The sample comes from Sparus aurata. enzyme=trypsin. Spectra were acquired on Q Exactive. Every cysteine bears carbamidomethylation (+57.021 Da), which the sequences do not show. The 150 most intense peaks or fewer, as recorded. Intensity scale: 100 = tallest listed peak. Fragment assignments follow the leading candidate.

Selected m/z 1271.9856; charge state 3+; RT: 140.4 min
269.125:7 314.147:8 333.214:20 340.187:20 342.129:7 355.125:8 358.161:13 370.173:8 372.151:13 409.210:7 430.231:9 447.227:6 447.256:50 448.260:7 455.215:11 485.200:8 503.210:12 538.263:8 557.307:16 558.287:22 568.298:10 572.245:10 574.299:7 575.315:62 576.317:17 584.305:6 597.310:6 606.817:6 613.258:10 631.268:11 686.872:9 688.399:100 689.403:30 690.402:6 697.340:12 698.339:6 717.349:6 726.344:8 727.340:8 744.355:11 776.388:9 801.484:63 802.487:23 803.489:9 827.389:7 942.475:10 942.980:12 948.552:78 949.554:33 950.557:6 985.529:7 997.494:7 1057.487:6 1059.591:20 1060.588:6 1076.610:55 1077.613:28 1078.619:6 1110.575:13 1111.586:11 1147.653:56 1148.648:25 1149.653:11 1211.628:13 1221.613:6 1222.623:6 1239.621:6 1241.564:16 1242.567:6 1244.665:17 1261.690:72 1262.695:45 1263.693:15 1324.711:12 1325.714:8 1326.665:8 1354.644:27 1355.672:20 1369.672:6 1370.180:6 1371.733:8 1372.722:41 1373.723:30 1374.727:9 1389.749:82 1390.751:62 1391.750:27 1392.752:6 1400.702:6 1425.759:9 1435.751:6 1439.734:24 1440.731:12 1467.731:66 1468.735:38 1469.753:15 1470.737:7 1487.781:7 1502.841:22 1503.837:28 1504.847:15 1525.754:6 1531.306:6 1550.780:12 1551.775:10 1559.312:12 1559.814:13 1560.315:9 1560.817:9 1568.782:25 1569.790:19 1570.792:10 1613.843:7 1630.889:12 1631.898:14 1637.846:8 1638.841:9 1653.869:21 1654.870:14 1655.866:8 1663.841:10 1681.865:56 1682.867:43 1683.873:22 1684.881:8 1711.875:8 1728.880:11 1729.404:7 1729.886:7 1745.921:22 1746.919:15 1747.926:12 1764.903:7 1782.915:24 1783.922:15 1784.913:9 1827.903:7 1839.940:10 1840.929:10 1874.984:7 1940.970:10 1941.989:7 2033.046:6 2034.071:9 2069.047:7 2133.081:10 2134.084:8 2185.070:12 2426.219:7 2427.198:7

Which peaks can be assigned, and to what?
y3 +SVK: 333.214
y4 +N: 447.256
y5 +Q: 575.315
y6 +L: 688.399
y7 +L: 801.484
y8 +F: 948.552
y9 +Q: 1076.610
y10 +A: 1147.653
y11 +N: 1261.690
y12 +Q: 1389.749
y13 +I: 1502.841
y14 +Q: 1630.889
y15 +D: 1745.921
y19: 2133.081
y28^2: 1559.312
b3 +IDE: 358.161
b4 +P: 455.215
b5 +L: 568.298
b6 +E: 697.340
b11: 1241.564
b12 +I: 1354.644
b13 +I: 1467.731
b14 +T: 1568.782
b15 +I: 1681.865
b16 +T: 1782.915
b17 +G: 1839.940
b18 +T: 1940.970
b19 +Q: 2069.047
b25^2: 1369.672
y4-NH3: 430.231
y5-H2O: 557.307
y5-NH3: 558.287
y9-NH3: 1059.591
y11-NH3: 1244.665
y12-H2O: 1371.733
y12-NH3: 1372.722
y12-NH3^2: 686.872
b14-H2O: 1550.780
b14-NH3^2: 776.388
b15-H2O: 1663.841
b16-H2O: 1764.903
a13: 1439.734
a15: 1653.869
internal QNA: 314.147
internal EPL: 340.187
internal DEP: 342.129
internal QDQ: 372.151
y4+i: 448.260
y5+i: 576.317
y6+i: 689.403
y6+2i: 690.402
b6+i: 698.339
y7+i: 802.487
y7+2i: 803.489
y8+i: 949.554
y8+2i: 950.557
y9-NH3+i: 1060.588
y9+i: 1077.613
y9+2i: 1078.619
y10+i: 1148.648
y10+2i: 1149.653
b11+i: 1242.567
y11+i: 1262.695
y11+2i: 1263.693
b25^2+i: 1370.180
y12-NH3+i: 1373.723
y12-NH3+2i: 1374.727
y12+i: 1390.751
y12+2i: 1391.750
y12+3i: 1392.752
a13+i: 1440.731
b13+i: 1468.735
y13+i: 1503.837
y13+2i: 1504.847
b14-H2O+i: 1551.775
y28^2+i: 1559.814
y28^2+2i: 1560.315
y28^2+3i: 1560.817
b14+i: 1569.790
b14+2i: 1570.792
y14+i: 1631.898
a15+i: 1654.870
a15+2i: 1655.866
b15+i: 1682.867
b15+2i: 1683.873
b15+3i: 1684.881
y15+i: 1746.919
y15+2i: 1747.926
b16+i: 1783.922
b16+2i: 1784.913
b17+i: 1840.929
b18+i: 1941.989
y19+i: 2134.084

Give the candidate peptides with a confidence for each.
IDEPLEGSEDRIITITGTQDQIQNAQFLLQNSVK (prob. 0.99)

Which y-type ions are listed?
y3, y4, y5, y6, y7, y8, y9, y10, y11, y12, y13, y14, y15, y19 and y28.